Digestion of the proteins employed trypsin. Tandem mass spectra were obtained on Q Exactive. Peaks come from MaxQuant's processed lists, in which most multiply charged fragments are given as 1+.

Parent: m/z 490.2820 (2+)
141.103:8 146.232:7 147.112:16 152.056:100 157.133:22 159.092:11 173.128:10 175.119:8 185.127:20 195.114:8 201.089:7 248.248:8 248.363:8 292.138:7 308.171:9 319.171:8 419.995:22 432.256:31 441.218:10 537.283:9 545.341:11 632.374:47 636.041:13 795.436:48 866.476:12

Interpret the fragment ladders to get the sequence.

With a charge of 2+, the precursor at m/z 490.2820 amounts to 978.549 Da as a neutral molecule.

Start at 19.018 (water plus a proton) and follow the y series from the C-terminus:
y1 175.119: +156.101 = R
y3 319.171: +144.052 = possibly G + S
y4 432.256: +113.085 = L/I
y5 545.341: +113.085 = L/I
y6 632.374: +87.033 = S
y7 795.436: +163.062 = Y
y8 866.476: +71.040 = A
Beyond the last y ion, up to the whole peptide (MH+): 113.08 = L/I

Sequence with mass gaps: LAYSLL<gap 144.052>R. I and L are not distinguished.

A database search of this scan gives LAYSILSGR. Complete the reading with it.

SG weighs 144.053, for the gap of 144.052.
Peptide mass: 978.550 Da (calculated).

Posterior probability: 99%
Labelled peaks: 157.133 [a2] | 175.119 [y1] | 185.127 [b2] | 319.171 [y3] | 432.256 [y4] | 545.341 [y5] | 632.374 [y6] | 795.436 [y7] | 866.476 [y8]